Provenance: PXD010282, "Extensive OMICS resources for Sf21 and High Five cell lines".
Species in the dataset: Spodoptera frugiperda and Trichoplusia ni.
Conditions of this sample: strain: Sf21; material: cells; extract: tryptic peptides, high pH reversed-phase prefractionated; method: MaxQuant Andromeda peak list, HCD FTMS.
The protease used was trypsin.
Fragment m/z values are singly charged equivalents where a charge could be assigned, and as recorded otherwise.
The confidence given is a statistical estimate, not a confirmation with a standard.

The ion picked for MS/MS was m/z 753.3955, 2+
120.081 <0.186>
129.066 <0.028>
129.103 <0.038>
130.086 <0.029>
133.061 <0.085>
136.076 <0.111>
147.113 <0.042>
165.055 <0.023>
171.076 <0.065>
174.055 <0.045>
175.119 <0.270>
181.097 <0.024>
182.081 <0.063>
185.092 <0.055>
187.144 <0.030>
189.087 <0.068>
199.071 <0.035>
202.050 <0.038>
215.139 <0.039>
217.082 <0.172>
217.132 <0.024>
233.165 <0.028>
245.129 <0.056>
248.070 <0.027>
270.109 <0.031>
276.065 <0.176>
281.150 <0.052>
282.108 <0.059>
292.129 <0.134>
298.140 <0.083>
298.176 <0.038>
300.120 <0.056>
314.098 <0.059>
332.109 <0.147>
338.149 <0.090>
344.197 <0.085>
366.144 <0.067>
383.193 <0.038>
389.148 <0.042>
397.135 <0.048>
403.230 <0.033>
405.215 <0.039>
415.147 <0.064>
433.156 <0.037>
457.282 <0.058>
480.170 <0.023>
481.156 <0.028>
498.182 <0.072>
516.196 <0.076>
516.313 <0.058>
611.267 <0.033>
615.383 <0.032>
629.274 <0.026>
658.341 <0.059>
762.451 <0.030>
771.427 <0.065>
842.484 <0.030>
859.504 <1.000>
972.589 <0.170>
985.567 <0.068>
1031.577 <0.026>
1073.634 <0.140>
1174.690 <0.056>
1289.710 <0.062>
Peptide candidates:
* TDDTTLPFVLLDR (confidence 99%)
Molecular formula: C67H108N16O23; Mass error: -0.6 ppm; Bond coverage: 10 of 12; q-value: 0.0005; Measured neutral mass: 1504.776 Da
Annotation: immonium F at 120.08, y1+ at 175.12, internal-TL-CO at 187.14, a2+ at 189.09, b2-H2O+ at 199.07, internal-TL at 215.14, b2+ at 217.08, internal-PF-CO at 217.13, internal-PF at 245.13, b3-H2O+ at 314.10, b3+ at 332.11, internal-PFV at 344.20, y3+ at 403.23, b4-H2O+ at 415.15, b4+ at 433.16, internal-LPFV at 457.28, b5-H2O+ at 516.20, y4+ at 516.31, y5+ at 615.38, b6-H2O+ at 629.27, y6+ at 762.45, y7-NH3+ at 842.48, y7+ at 859.50, y8+ at 972.59, y9+ at 1073.63, y10+ at 1174.69, y11+ at 1289.71